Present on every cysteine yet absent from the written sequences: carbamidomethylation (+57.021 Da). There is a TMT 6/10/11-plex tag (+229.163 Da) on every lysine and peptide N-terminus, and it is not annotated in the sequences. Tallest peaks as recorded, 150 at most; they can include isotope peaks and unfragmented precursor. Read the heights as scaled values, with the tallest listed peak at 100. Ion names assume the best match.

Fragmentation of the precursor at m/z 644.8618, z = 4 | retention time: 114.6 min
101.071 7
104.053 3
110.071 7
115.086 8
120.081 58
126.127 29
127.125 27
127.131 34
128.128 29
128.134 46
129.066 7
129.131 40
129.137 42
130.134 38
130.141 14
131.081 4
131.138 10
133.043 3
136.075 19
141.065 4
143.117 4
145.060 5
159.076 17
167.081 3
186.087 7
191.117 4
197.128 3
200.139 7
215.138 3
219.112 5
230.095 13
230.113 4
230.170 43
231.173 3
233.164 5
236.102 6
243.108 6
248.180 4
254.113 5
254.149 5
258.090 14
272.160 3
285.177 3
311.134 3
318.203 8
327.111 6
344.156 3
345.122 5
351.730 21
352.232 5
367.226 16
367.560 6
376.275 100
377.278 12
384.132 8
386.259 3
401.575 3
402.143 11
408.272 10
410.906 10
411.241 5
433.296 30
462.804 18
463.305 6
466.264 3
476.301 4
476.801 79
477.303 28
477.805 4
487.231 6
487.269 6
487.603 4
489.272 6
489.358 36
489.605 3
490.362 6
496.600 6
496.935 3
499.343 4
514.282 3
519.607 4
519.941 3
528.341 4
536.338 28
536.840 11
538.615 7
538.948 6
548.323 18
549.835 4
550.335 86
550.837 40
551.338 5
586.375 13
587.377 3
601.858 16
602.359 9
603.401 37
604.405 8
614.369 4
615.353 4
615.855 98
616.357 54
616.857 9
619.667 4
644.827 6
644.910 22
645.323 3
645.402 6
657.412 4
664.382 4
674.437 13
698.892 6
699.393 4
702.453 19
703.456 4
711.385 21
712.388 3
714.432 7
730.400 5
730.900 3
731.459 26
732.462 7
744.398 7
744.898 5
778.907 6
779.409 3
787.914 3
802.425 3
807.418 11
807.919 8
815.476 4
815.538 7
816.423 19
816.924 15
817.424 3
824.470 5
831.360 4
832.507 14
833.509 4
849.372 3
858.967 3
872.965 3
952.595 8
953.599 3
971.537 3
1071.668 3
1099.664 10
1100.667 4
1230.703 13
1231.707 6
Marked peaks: 376.275 y1, 615.855 b6^2+, 550.335 b5^2+, 476.801 b4^2+, 120.081 imm F, 616.357 b6^2+ isotope, 128.134 reporter, 230.170 tag ion, 129.137 reporter, 129.131 reporter, 550.837 b5^2+ isotope, 130.134 reporter, 603.401 y3, 489.358 y2, 127.131 reporter, 128.128 reporter, 126.127 reporter, 477.303 b4^2+ isotope, 127.125 reporter, 731.459 y5, 351.730 b2^2+, 702.453 b2, 816.423 b10^2+, 159.076 int TG, 367.226 b5^3+, 816.924 b10^2+ isotope, 258.090 int PC, 832.507 y6, 130.141 reporter, 674.437 y4, 1230.703 b6, 586.375 y3-NH3, 230.095 int PC-CO, 377.278 y1 isotope, 807.418 b10-H2O^2+, 402.143 int PCSG, 131.138 reporter, 410.906 b6^3+, 1099.664 b5, 408.272 b3^2+, 616.857 b6^2+ 2nd isotope, 807.919 b10-H2O^2+ isotope, 952.595 b4, 604.405 y3 isotope, 318.203 b4^3+, 714.432 y5-NH3, 732.462 y5 isotope, 186.087 int AN, 744.398 b8^2+, 129.066 int GA, 101.071 int GA-CO, 110.071 imm H, 815.538 b3, 490.362 y2 isotope, 367.560 b5^3+ isotope, 496.600 b8^3+, 1231.707 b6 isotope, 243.108 int GAN, 327.111 int PCS-H2O, 778.907 b9-H2O^2+, 411.241 b6^3+ isotope, 145.060 int SG, 254.149 int GLT-H2O, 345.122 int PCS, 744.898 b8^2+ isotope, 551.338 b5^2+ 2nd isotope, 352.232 b2^2+ isotope, 657.412 y4-NH3, 230.113 int TGA, 833.509 y6 isotope, 141.065 int TG-H2O, 1100.667 b5 isotope, 703.456 b2 isotope, 815.476 y6-NH3, 477.805 b4^2+ 2nd isotope, 131.081 int TG-CO, 664.382 b7^2+, 104.053 imm M, 817.424 b10^2+ 2nd isotope, 272.160 int GLT, 197.128 int LT-H2O, 779.409 b9-H2O^2+ isotope, 787.914 b9^2+, 496.935 b8^3+ isotope, 1071.668 a5, 231.173 tag ion isotope, 133.043 imm C(cam), 215.138 int LT, 953.599 b4 isotope, 872.965 b11^2+, 587.377 y3-NH3 isotope, 344.156 int TGAN
Rank 1: KDIHFMPCSGLTGANIK
Conf.: tentative
Other candidates: KDIHFMPCSGLTGANLK (tentative)
Neutral mass: 2575.418 Da

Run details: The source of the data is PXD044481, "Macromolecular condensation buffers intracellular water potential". Sample origin: Mus musculus. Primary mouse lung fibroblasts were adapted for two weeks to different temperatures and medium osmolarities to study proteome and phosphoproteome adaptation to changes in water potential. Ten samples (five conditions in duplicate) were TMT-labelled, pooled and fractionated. Recorded for this sample: material: primary lung fibroblasts; tmt channels: control, hypoosmotic, hyperosmotic, low temperature, high temperature (duplicates) mixed in one run. Digestion protease: trypsin. These are HCD spectra acquired on Q Exactive.